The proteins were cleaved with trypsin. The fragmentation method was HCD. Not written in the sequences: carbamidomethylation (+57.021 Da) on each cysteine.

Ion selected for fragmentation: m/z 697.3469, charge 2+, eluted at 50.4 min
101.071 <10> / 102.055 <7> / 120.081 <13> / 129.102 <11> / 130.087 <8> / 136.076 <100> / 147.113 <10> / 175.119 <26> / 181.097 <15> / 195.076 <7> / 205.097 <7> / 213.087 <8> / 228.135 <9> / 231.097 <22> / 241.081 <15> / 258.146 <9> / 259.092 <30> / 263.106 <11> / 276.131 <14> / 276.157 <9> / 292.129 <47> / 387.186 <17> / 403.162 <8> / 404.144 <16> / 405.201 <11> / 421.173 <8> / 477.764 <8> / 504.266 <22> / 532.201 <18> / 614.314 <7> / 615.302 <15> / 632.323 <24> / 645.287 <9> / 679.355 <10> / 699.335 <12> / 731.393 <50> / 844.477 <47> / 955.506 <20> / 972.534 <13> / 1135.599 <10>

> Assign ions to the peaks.
147.113  y1
276.157  y2
405.201  y3
504.266  y4
632.323  y5
731.393  y6
844.477  y7
972.534  y8
1135.599  y9
259.092  b2
129.102  y1-H2O
130.087  y1-NH3
258.146  y2-H2O
387.186  y3-H2O
614.314  y5-H2O
615.302  y5-NH3
955.506  y8-NH3
477.764  y8-H2O(2+)
241.081  b2-H2O
404.144  b3-H2O
532.201  b4-H2O
645.287  b5-H2O
102.055  a1
231.097  a2
228.135  internal VQ
292.129  internal YQ
403.162  internal EYQ-H2O
421.173  internal EYQ
101.071  immonium Q
136.076  immonium Y

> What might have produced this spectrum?
EEYQLVQVEQ[Deamidated]K
Estimated confidence: 99%

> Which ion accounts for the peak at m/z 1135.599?
You are looking at y9 at m/z 1135.599, which corresponds to the last 9 residues (YQLVQVEQK), charge 1+.